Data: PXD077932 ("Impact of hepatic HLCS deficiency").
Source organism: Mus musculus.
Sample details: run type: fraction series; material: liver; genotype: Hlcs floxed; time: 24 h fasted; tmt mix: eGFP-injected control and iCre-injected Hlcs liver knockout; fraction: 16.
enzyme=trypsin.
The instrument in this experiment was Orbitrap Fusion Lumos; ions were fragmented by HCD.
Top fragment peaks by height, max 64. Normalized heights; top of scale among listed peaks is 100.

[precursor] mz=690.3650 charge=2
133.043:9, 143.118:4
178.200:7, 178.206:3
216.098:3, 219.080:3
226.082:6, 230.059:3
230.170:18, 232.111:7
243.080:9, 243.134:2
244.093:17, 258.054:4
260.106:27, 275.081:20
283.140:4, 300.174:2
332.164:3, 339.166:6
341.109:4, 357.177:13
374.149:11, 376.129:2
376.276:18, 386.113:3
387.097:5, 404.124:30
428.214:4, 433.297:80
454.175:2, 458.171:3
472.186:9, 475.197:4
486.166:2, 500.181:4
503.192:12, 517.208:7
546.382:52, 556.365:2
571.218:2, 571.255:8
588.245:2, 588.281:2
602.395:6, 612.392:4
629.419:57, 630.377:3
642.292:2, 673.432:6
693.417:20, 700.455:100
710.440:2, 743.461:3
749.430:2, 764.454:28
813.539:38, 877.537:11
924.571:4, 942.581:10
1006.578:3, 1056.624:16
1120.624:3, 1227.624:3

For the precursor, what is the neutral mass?
Using (m/z − 1.00728) × 2, the mass is 1378.715 Da.

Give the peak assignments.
[(376.276, "y1 +K(+229.16)"), (433.297, "y2 +G"), (546.382, "y3 +L"), (693.417, "y4 +M(+15.99)"), (764.454, "y5 +A"), (877.537, "y6 +L"), (1006.578, "y7 +E"), (1120.624, "y8 +N"), (260.106, "b2 +VC(+57.02)"), (374.149, "b3 +N"), (503.192, "b4 +E"), (629.419, "y4-CH4SO"), (700.455, "y5-CH4SO"), (813.539, "y6-CH4SO"), (942.581, "y7-CH4SO"), (1056.624, "y8-CH4SO"), (486.166, "b4-NH3"), (232.111, "a2"), (475.197, "a4"), (332.164, "internal LAM(+15.99)"), (339.166, "internal NEL-H2O"), (357.177, "internal NEL"), (386.113, "internal C(+57.02)NE-H2O"), (404.124, "internal C(+57.02)NE"), (428.214, "internal NELA"), (517.208, "internal C(+57.02)NEL"), (133.043, "Imm-C(cam)"), (230.170, "intact tag")]

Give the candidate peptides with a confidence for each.
VC(+57.02)NELAM(+15.99)LGK(+229.16) (0.99)

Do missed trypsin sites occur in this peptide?
There are none.

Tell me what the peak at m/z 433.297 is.
m/z 433.297 corresponds to y2, i.e. the last 2 residues (GK), charge 1+.

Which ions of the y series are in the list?
y1, y2, y3, y4, y5, y6, y7 and y8.